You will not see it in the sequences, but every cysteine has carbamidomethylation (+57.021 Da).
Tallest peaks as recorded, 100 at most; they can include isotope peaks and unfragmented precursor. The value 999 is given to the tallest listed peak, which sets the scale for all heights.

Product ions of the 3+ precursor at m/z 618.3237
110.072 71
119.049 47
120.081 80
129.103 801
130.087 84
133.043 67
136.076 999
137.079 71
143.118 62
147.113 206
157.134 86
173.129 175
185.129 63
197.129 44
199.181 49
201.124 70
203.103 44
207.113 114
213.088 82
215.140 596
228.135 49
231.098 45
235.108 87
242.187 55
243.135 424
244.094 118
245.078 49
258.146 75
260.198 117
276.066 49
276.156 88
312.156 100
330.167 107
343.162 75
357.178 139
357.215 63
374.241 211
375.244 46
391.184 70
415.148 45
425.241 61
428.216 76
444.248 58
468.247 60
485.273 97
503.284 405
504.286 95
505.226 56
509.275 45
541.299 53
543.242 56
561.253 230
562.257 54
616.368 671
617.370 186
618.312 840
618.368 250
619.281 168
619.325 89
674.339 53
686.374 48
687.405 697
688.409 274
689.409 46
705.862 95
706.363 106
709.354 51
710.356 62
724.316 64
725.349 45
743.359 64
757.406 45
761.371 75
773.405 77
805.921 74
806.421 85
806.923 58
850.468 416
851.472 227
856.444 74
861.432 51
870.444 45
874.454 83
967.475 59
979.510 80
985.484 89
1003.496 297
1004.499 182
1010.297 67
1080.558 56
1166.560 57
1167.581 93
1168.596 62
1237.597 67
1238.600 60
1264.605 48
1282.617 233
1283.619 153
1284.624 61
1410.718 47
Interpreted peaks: 147.113 y(1) +K, 260.198 y(2) +L, 374.241 y(3) +N, 503.284 y(4) +E, 616.368 y(5) +I, 687.405 y(6) +A, 850.468 y(7) +Y, 979.510 y(8) +E, 1080.558 y(9) +T, 1282.617 y(11) +N[Deamidated]S, 1410.718 y(12) +K, 705.862 y(12) 2+, 805.921 y(14) 2+ +SI, 870.444 y(15) 2+ +E, 243.135 b(2) +LE, 330.167 b(3) +S, 686.374 b(6) +IKN[Deamidated], 773.405 b(7) +S, 874.454 b(8) +T, 1003.496 b(9) +E, 1166.560 b(10) +Y, 1237.597 b(11) +A, 129.103 y(1)-H2O, 130.087 y(1)-NH3, 242.187 y(2)-H2O, 357.215 y(3)-NH3, 485.273 y(4)-H2O, 1264.605 y(11)-H2O, 861.432 y(15)-H2O 2+, 312.156 b(3)-H2O, 425.241 b(4)-H2O, 856.444 b(8)-H2O, 985.484 b(9)-H2O, 215.140 a(2), 157.134 internal-AI-CO, 173.129 internal-SI-CO, 185.129 internal-AI, 201.124 internal-SI, 203.103 internal-TE-CO, 207.113 internal-YA-CO, 213.088 internal-TE-H2O, 228.135 internal-NL, 231.098 internal-TE, 235.108 internal-YA, 244.094 internal-EN, 357.178 internal-IEN, 428.216 internal-AIEN, 444.248 internal-SIKN[Deamidated], 136.076 imm Y, 137.079 imm Y isotope, 375.244 y(3) isotope, 504.286 y(4) isotope, 617.370 y(5) isotope, 688.409 y(6) isotope, 689.409 y(6) 2nd isotope, 706.363 y(12) 2+ isotope, 806.421 y(14) 2+ isotope, 806.923 y(14) 2+ 2nd isotope, 851.472 y(7) isotope, 1004.499 b(9) isotope, 1238.600 b(11) isotope, 1283.619 y(11) isotope, 1284.624 y(11) 2nd isotope
Match: LESIKN[Deamidated]STEYAIENLK (secure)
Modifications: deamidation on N6
Chemical formula: C81H133N19O30
Precursor error: +1.5 ppm
Intensity explained: 75%
Bond coverage: 15 of 15
Neutral mass: 1851.949 Da

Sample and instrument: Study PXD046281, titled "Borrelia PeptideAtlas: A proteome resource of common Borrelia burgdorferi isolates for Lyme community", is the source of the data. The specimen is from Borreliella burgdorferi. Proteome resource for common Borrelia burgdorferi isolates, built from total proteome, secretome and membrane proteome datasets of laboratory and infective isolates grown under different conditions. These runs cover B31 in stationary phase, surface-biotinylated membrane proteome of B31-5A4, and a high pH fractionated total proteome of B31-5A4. Conditions of this sample: run type: fraction series; strain: B31-5A4; extract: total proteome, high pH reversed-phase fractionation; fraction: fraction 11.